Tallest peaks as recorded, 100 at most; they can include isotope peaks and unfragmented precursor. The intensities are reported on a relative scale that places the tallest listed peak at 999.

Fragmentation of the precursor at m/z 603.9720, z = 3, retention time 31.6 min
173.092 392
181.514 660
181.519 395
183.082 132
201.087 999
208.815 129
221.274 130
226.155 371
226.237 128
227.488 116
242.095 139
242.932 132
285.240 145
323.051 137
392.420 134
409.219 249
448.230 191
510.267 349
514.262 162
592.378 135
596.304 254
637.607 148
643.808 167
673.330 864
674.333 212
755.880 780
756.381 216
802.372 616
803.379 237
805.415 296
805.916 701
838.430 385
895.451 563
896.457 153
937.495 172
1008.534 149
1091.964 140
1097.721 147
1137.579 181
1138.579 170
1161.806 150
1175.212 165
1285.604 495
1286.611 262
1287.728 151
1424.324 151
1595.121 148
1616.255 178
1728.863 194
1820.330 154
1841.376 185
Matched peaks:
409.219,y3 +YAR
510.267,y4 +T
673.330,y5 +Y
802.372,y6 +E
1285.604,y11
755.880,y13^2+ +PK
805.415,y14^2+ +V
201.087,b2 +AE
838.430,b8
895.451,b9 +G
448.230,b9^2+
1008.534,b10 +I
1137.579,b11 +E
173.092,a2
226.155,int. PK
596.304,int. PKPSEG
674.333,y5 iso1
756.381,y13^2+ iso1
803.379,y6 iso1
896.457,b9 iso1
1138.579,b11 iso1
1286.611,y11 iso1
Proposed peptide: AEVPKPSEGIEYTYAR
Probability correct: 99%
Mods: none; Formula: C81H124N20O27; Error: -0.2 ppm; Bond coverage: 9 of 15; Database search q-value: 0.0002; Source protein: Cytoplasmic dynein 2 light intermediate chain 1 (D1BLIC, Q7XA07); Organism: Chlamydomonas reinhardtii; Measured neutral mass: 1808.894 Da; Stretches of unproven order: A1-E2, P4-K5, P6-E8, Y14-R16

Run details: The sample analysed here came from Chlamydomonas reinhardtii. Deciliated cilia cross-linked in situ with 1 mM DSSO, acetone precipitated, reduced, alkylated, digested with trypsin/LysC, C18 desalted, fractionated by Superdex 30 size exclusion chromatography; Orbitrap Eclipse LC-MS with FAIMS at several compensation voltages. Digested with trypsin. Data were collected on Orbitrap Eclipse.